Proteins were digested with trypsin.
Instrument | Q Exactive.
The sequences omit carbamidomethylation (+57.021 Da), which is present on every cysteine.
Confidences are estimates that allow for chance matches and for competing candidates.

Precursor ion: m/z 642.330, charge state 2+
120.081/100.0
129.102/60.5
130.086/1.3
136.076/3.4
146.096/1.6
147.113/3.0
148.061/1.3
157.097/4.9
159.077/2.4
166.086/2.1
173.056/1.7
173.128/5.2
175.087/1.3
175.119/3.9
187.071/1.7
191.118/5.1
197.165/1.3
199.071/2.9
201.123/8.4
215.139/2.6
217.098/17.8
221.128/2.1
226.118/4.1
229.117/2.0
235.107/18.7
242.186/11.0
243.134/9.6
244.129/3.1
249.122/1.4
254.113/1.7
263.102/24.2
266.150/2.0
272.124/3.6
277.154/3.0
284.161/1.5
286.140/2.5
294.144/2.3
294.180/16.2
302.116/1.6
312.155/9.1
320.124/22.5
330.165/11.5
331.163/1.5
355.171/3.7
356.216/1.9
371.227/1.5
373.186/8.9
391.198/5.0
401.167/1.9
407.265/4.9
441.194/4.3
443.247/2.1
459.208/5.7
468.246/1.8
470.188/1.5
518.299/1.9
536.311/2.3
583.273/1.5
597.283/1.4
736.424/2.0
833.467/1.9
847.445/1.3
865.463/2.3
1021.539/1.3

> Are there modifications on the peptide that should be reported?
Modifications to report: none.

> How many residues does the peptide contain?
Number of residues: 11.

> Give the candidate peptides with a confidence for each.
FDGVESLELKF (confidence 99%)

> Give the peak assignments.
120.081 -> imm(F) | 129.102 -> GV-CO internal | 157.097 -> GV internal | 166.086 -> y1+ | 173.056 -> DG internal | 173.128 -> SL-CO internal | 201.123 -> SL internal | 215.139 -> LE-CO internal | 229.117 -> VE internal | 235.107 -> a2+ | 242.186 -> LK internal | 243.134 -> LE internal | 263.102 -> b2+ | 272.124 -> DGV internal | 277.154 -> y2-NH3+ | 286.140 -> GVE internal | 294.180 -> y2+ | 302.116 -> b3-H2O+ | 312.155 -> ESL-H2O internal | 320.124 -> b3+ | 330.165 -> ESL internal | 356.216 -> LEL internal | 371.227 -> ELK internal | 401.167 -> DGVE internal | 407.265 -> y3+ | 443.247 -> SLEL internal | 459.208 -> ESLE internal | 518.299 -> y4-H2O+ | 536.311 -> y4+ | 736.424 -> y6+ | 865.463 -> y7+